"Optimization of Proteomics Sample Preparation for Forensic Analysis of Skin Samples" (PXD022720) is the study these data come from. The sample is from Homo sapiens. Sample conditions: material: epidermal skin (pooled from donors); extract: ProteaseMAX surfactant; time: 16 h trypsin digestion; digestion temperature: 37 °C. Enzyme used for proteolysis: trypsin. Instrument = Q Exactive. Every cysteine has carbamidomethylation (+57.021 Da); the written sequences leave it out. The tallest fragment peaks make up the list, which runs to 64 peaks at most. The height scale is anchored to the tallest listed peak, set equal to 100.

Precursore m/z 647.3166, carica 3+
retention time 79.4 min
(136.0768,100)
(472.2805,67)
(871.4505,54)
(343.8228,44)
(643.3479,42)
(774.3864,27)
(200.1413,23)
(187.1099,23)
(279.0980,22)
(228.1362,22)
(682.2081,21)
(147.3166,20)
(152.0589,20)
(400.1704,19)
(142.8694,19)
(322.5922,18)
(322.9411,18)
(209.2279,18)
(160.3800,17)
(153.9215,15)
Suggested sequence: NLSVDVYYDPMGNPLDK (0.90)
Formula: C86H130N20O29S | Precursor mass error: +12.7 ppm | Explained intensity: 66% | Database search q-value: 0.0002 | From protein: Protein-glutamine gamma-glutamyltransferase E (TGM3, Q08188) | Location: 306-322 | Neutral mass: 1938.928 Da | Order taken from the database: N1-L2, S3-D9, G12-N13, P14-K17
Annotated peaks: 136.0768 = Y immonium; 187.1099 = SV internal; 200.1413 = a2; 228.1362 = b2; 279.0980 = YD internal; 400.1704 = PMGN internal; 472.2805 = y4; 643.3479 = y6; 774.3864 = y7; 871.4505 = y8